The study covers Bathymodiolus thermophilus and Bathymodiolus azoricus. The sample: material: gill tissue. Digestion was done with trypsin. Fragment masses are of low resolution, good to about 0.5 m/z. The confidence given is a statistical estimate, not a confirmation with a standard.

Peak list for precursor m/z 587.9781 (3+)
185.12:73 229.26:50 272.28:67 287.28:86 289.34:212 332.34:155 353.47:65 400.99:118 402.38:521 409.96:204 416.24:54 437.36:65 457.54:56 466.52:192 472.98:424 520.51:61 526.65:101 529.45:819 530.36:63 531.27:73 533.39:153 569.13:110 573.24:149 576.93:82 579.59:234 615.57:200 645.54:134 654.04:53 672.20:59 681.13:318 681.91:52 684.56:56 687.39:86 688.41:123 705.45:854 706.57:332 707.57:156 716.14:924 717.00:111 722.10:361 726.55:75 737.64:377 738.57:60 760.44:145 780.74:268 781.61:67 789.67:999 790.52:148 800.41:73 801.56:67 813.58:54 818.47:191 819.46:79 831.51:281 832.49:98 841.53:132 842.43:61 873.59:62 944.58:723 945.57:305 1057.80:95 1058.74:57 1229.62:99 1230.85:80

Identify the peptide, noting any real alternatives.
ALFPESSVLIDGMLNR, 99%

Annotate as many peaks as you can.
* 185.12 = b2
* 272.28 = y2-NH3
* 289.34 = y2
* 332.34 = b3
* 353.47 = y6(2+)
* 402.38 = y3
* 409.96 = y7(2+)
* 416.24 = b8(2+)
* 457.54 = y8-H2O(2+)
* 466.52 = y8(2+)
* 472.98 = b9(2+)
* 520.51 = b10-H2O(2+)
* 529.45 = b10(2+)
* 533.39 = y4
* 615.57 = b12(2+)
* 645.54 = b6
* 681.13 = b13(2+)
* 687.39 = y6-H2O
* 688.41 = y6-NH3
* 705.45 = y6
* 706.57 = y6+i
* 716.14 = y13(2+)
* 737.64 = b14(2+)
* 780.74 = y14-H2O(2+)
* 789.67 = y14(2+)
* 800.41 = y7-H2O
* 813.58 = b8-H2O
* 818.47 = y7
* 819.46 = y7+i
* 831.51 = b8
* 832.49 = b8+i
* 944.58 = b9
* 945.57 = b9+i
* 1057.80 = b10
* 1058.74 = b10+i
* 1229.62 = b12